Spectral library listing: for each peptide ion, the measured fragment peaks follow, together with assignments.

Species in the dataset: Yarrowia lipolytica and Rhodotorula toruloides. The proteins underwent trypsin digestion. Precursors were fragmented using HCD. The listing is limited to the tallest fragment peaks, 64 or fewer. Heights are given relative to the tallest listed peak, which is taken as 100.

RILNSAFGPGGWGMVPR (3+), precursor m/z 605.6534
120.079/32% "Imm-F"
127.085/6% "b2-NH3²⁺"
130.063/3%
136.074/3%
155.080/7% "internal GP"
159.090/17% "Imm-W"
175.117/4% "y1"
178.326/3%
212.101/11% "internal GPG"
216.113/2% "internal GW-CO"
244.106/3% "internal GW"
255.143/5% "y2-NH3"
269.123/4% "internal GPGG"
272.170/27% "y2"
279.095/2%
283.672/2% "b5-H2O²⁺"
292.677/2% "b5²⁺"
319.191/5% "b6-H2O²⁺"
328.196/5% "b6²⁺"
364.679/9% "y6-NH3²⁺"
370.185/6%
371.239/13% "y3"
373.191/3% "y6²⁺"
383.274/4% "b3"
398.180/4% "internal PGGW"
401.735/2% "b7²⁺"
427.207/5%
430.240/3% "b8²⁺"
455.203/7% "internal PGGWG"
478.741/88% "y9²⁺"
489.733/3%
497.317/6% "b4"
498.252/5%
502.279/12% "y4"
507.253/36% "y10²⁺"
526.784/2% "b11-H2O²⁺"
535.790/3% "b11²⁺"
559.301/82% "y5"
566.340/8% "b5-H2O"
580.785/7% "y11²⁺"
584.351/18% "b5"
599.650/18% "precursor-H2O³⁺"
614.828/2%
627.392/11% "a6"
628.831/3% "b12²⁺"
637.377/2% "b6-H2O"
655.388/72% "b6"
657.339/11% "b13²⁺"
685.310/2%
717.284/4%
730.993/3%
745.381/31% "y6"
768.865/3%
774.463/19% "a7"
802.441/61% "b7"
831.484/9% "a8"
842.452/3% "b8-NH3"
858.404/3%
859.463/100% "b8"
956.477/48% "y9"
1013.506/40% "y10"
1070.574/28% "b11"
1160.567/13% "y11"
1313.682/3% "b13"
Estimated confidence: very high, 99%

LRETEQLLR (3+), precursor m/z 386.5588
112.087/6% "Imm-R-NH3"
116.070/7%
129.066/7%
129.102/59%
130.050/10%
143.118/8%
147.113/13%
156.114/8%
157.109/8% "y1-H2O"
158.093/13% "y1-NH3"
175.119/100% "y1"
178.318/11%
185.165/8%
197.128/10%
199.180/7%
201.124/12%
215.103/7%
226.119/16%
229.119/17%
236.648/16%
240.098/6%
241.640/13% "b4-H2O²⁺"
253.166/41% "b2-NH3"
256.172/15%
270.193/25% "b2"
271.178/20% "y2-NH3"
282.182/17%
288.204/99% "y2"
301.171/10%
306.162/8% "b5-H2O²⁺"
308.161/7%
310.176/7%
313.150/8%
315.169/7% "b5²⁺"
328.189/14%
331.160/8%
341.194/7%
348.188/17%
359.204/13%
366.252/6%
369.191/11%
371.242/9% "a3"
395.269/9%
396.271/12%
399.237/19% "b3"
401.289/95% "y3"
456.258/14%
472.291/21% "a4"
482.275/35% "b4-H2O"
483.264/14% "b4-NH3"
496.272/8%
500.285/54% "b4"
505.278/23%
512.322/62% "y4-NH3"
522.795/10% "y8²⁺"
529.348/71% "y4"
585.300/8%
601.340/30%
623.354/31%
629.329/70% "b5"
646.358/23%
658.362/36%
729.388/12% "a6"
757.389/30% "b6"
Estimated confidence: very high, 99%

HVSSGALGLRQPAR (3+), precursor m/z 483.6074
110.070/15% "Imm-H"
164.118/2%
175.118/4% "y1"
209.139/20% "a2"
237.134/15% "b2"
343.208/1% "y3"
471.266/1% "y4"
477.604/5% "precursor-H2O³⁺"
519.811/1% "y10²⁺"
539.257/1% "b6"
563.328/5% "y11²⁺"
597.839/3% "y12-H2O²⁺"
606.844/100% "y12²⁺"
610.341/1% "y5-NH3"
637.851/2% "b13²⁺"
647.374/2% "y13-H2O²⁺"
656.379/40% "y13²⁺"
661.367/1%
723.378/1%
780.448/4% "y7-NH3"
1038.567/2%
Estimated confidence: very high, 99%